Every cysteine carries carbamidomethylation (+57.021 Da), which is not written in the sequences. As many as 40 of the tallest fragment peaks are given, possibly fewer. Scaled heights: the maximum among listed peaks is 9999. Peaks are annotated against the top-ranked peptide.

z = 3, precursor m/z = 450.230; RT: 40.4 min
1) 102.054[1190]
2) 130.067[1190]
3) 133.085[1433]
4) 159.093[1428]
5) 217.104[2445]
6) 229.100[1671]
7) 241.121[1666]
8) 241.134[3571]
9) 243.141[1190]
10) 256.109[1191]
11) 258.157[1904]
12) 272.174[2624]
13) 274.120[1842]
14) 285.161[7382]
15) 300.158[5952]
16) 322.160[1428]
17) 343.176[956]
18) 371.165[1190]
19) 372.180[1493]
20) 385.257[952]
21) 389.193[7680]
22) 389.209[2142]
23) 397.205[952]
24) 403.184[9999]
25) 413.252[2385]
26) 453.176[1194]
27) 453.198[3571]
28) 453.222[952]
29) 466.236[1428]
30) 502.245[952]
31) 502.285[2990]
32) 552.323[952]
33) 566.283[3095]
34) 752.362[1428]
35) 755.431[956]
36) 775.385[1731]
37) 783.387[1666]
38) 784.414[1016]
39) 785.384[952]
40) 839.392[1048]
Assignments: 322.16 y2, 453.20 y3, 566.28 y4, 752.36 y5, 839.39 y6, 300.16 b3, 258.16 y2-CH4SO, 502.29 y4-CH4SO, 102.05 immonium E, 159.09 immonium W
Plausible peptides: {"LGELPSWIMM(ox)R": "strong", "LGELPSWIM(ox)MR": "very weak"}
Mods: oxidation on M10
Formula: C60H97N15O16S2
Calculated mass: 1347.6679 Da
Matched intensity: 27%
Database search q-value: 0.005

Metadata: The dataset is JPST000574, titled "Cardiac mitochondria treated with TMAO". Source species: Mus musculus. Experimental condition: run type: fraction series; material: cardiac mitochondria; extract: SDS-PAGE in-gel tryptic digest. Proteolysis: trypsin. Measured on TripleTOF 5600.